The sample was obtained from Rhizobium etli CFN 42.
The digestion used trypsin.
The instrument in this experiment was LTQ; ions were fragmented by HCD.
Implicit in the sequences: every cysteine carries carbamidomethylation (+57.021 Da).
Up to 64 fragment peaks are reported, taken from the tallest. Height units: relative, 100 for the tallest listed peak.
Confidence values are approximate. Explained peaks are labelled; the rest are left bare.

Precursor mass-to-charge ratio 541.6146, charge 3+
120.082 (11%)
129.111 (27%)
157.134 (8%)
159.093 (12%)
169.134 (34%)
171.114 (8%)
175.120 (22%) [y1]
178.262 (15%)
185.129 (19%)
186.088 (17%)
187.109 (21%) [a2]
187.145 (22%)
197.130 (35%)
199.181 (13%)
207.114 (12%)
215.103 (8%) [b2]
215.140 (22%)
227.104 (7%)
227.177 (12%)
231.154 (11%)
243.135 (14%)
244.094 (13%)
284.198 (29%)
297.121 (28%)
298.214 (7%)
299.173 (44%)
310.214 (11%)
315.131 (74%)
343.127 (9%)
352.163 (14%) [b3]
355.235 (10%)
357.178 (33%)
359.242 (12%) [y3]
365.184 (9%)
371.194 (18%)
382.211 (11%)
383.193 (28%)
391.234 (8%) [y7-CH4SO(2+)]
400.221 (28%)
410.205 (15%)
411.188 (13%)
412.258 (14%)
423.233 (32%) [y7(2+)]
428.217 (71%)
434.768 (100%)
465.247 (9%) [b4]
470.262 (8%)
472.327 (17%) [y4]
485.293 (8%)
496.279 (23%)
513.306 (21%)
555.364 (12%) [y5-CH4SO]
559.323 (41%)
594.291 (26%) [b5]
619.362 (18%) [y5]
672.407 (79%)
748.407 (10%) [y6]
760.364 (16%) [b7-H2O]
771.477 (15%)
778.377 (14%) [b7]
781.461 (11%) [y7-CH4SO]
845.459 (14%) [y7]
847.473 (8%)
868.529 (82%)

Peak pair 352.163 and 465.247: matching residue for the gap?
With a residue mass of 113.084, leucine or isoleucine (L/I) matches the gap of 113.084.

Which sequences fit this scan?
VDHIEPSPEM[Oxidation]LALR (near certain)

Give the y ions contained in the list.
y1, y3, y4, y5, y6 and y7.

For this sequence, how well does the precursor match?
Compared with the calculated m/z (541.6117), the error amounts to +5.3 ppm.

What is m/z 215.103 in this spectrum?
The peak at m/z 215.103 belongs to b2, i.e. the first 2 residues (VD), charge 1+.